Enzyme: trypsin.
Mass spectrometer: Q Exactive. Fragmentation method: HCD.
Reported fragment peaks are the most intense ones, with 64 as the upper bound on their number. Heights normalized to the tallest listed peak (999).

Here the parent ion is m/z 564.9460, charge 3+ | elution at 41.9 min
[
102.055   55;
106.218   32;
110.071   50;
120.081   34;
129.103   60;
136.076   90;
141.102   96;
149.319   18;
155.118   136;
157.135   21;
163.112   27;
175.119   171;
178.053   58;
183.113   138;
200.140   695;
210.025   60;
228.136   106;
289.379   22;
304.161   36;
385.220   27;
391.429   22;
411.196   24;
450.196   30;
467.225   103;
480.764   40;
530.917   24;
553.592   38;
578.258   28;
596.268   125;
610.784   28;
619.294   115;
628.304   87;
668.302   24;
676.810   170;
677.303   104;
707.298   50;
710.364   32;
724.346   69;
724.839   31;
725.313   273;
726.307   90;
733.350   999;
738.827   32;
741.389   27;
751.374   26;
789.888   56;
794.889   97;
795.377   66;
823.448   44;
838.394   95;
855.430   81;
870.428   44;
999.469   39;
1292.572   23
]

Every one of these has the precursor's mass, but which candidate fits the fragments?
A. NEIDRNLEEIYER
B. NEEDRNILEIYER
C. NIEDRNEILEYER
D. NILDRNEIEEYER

D, that is, NILDRNEIEEYER.

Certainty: 99%
What each peak is:
175.119,y1 +R
304.161,y2 +E
467.225,y3 +Y
596.268,y4 +E
725.313,y5 +E
838.394,y6 +I
619.294,y9^2 +RNE
676.810,y10^2 +D
733.350,y11^2 +L
789.888,y12^2 +I
228.136,b2 +NI
855.430,b7
450.196,y3-17
578.258,y4-18
707.298,y5-18
610.784,y9-17^2
668.302,y10-17^2
724.346,y11-18^2
724.839,y11-17^2
200.140,a2
385.220,internal LDR
102.055,immonium E
136.076,immonium Y